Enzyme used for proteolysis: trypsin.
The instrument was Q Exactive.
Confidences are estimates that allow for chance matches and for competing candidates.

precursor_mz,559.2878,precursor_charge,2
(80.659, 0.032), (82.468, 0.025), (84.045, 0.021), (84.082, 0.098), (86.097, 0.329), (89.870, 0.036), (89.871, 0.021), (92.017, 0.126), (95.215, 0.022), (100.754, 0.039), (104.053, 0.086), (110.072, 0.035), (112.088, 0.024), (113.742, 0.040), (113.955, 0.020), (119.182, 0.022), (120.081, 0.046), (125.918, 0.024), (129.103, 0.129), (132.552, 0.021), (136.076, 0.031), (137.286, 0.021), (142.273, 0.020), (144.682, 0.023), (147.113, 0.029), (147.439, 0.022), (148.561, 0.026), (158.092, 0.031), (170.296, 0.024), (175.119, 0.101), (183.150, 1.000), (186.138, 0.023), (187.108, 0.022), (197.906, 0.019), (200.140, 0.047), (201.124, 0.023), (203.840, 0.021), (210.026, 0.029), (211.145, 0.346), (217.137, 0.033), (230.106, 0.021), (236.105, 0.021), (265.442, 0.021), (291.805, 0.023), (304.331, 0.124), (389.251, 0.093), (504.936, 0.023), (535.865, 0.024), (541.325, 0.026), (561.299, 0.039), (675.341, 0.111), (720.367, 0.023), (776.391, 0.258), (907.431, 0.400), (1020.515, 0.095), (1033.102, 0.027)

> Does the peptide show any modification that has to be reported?
No, none to report.

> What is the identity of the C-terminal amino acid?
Arginine (R)

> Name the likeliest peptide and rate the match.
{"PIMTNGDLTR": "near certain"}

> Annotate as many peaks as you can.
86.10 is immonium L/I, 104.05 is immonium M, 112.09 is immonium R-NH3, 158.09 is y1-NH3, 175.12 is y1, 183.15 is a2, 211.15 is b2, 389.25 is y3, 561.30 is y5, 675.34 is y6, 776.39 is y7, 907.43 is y8, 1020.52 is y9